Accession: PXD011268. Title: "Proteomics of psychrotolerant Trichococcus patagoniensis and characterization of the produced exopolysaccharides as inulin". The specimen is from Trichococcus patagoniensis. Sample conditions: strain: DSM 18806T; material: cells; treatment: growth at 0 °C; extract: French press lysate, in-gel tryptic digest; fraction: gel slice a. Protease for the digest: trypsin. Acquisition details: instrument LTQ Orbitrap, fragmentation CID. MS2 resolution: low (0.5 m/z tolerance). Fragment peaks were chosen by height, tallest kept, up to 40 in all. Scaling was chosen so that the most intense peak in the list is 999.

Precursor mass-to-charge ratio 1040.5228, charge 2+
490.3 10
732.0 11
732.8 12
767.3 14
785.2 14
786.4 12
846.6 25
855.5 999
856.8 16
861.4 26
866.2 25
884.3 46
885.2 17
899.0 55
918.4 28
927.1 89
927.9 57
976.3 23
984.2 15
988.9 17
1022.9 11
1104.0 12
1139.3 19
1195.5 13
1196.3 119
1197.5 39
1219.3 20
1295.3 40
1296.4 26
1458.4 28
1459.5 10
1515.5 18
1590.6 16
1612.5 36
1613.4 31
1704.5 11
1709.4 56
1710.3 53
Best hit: LIGSPPGYVGYDEGGQLTEK, probability 99%
Modifications: none | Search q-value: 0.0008 | Protein: ATP-dependent Clp protease ATP-binding subunit ClpC (C8U37_12244, A0A2T5IC84) | Taxon: Trichococcus patagoniensis | Stretches of unproven order: P6-G7, G10-Y11, E13-Q16, L17-K20
Peak labels: 855.5: y16++, 866.2: b9-H2O, 884.3: b9, 885.2: b9 M+1, 899.0: y17++, 918.4: y18-H2O++, 927.1: y18++, 976.3: y9, 1196.3: y11, 1197.5: y11 M+1, 1219.3: b12, 1295.3: y12, 1296.4: y12 M+1, 1458.4: y13, 1459.5: y13 M+1, 1590.6: b16, 1612.5: y15, 1613.4: y15 M+1